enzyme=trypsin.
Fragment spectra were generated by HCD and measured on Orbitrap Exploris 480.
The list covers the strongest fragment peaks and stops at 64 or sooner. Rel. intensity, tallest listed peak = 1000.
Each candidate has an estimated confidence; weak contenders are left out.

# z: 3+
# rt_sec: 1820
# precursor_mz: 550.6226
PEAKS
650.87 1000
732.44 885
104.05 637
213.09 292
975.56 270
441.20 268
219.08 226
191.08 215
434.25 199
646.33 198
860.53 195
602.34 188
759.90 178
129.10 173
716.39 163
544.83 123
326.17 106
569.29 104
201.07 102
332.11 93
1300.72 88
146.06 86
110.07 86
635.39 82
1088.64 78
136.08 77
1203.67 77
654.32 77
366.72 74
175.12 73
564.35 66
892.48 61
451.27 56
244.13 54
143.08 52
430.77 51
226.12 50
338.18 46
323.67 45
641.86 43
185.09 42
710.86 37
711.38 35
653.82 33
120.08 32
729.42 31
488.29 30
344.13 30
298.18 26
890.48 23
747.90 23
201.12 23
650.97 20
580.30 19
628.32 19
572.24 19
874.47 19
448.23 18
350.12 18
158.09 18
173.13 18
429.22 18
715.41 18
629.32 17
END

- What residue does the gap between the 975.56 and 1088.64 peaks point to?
  The residue mass of leucine or isoleucine (L/I) is 113.08, which matches the gap of 113.08.

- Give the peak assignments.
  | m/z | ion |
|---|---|
| 104.05 | imm M |
| 136.08 | imm Y |
| 158.09 | y1-17 |
| 175.12 | y1 |
| 185.09 | int. PD-28 |
| 191.08 | a2 |
| 201.07 | b2-18 |
| 213.09 | int. PD |
| 219.08 | b2 |
| 244.13 | int. DK |
| 326.17 | int. PDI |
| 332.11 | b3-18 |
| 338.18 | y2 |
| 344.13 | int. MPD |
| 350.12 | b3 |
| 366.72 | y6(2+) |
| 430.77 | y7(2+) |
| 434.25 | y11(3+) |
| 441.20 | int. PDID |
| 451.27 | y3 |
| 488.29 | y8(2+) |
| 544.83 | y9(2+) |
| 564.35 | y4 |
| 569.29 | int. PDIDK |
| 602.34 | y10(2+) |
| 635.39 | y5 |
| 641.86 | y11-18(2+) |
| 650.87 | y11(2+) |
| 715.41 | y6-17 |
| 716.39 | y12(2+) |
| 732.44 | y6 |
| 759.90 | y13(2+) |
| 860.53 | y7 |
| 975.56 | y8 |
| 1088.64 | y9 |
| 1203.67 | y10 |
| 1300.72 | y11 |

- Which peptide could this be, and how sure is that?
  1. MSMPDIDKPALIYR (prob. 0.90)